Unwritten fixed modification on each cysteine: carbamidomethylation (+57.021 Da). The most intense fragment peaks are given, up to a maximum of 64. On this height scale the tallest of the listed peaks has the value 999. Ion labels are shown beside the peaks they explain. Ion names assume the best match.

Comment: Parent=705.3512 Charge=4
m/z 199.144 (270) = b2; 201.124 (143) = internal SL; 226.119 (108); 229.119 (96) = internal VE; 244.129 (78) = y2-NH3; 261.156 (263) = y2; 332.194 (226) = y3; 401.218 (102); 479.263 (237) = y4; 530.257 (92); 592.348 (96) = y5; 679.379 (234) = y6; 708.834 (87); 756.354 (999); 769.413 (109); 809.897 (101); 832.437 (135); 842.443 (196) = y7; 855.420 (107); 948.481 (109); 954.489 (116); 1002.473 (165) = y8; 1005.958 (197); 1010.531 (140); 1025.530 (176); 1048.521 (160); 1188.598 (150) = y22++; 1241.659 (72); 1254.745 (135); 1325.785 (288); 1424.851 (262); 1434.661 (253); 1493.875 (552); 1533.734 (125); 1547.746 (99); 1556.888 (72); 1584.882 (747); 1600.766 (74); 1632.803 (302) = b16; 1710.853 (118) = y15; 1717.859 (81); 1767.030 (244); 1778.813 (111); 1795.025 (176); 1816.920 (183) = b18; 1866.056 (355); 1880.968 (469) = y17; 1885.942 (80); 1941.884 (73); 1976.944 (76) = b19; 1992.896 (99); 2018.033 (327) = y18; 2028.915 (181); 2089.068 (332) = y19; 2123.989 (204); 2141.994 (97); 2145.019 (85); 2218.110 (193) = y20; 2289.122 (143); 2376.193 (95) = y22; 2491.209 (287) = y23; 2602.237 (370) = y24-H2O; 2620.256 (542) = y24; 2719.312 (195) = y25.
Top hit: VVEDSAEAHGIRPVGDIACYSLFANK - 0.99
Calculated mass: 2817.3756 Da
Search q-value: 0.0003
Source protein: dTDP-3-amino-3,6-dideoxy-alpha-D-galactopyranose transaminase (fdtB1, A0ABY3YU53)
Residues: 151-176
Taxon: Streptomyces rimosus

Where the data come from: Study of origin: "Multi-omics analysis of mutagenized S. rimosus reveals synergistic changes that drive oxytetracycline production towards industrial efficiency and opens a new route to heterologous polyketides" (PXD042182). Biological source: Streptomyces rimosus subsp. rimosus. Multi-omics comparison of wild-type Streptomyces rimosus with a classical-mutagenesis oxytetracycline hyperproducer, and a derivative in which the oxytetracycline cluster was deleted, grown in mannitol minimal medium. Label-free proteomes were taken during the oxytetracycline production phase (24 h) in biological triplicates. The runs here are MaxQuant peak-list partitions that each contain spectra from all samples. Recorded for this sample: material: cells. Digestion was done with trypsin. Recorded on Q Exactive HF. Where isotope peaks gave a fragment's charge, it was converted to its singly charged m/z.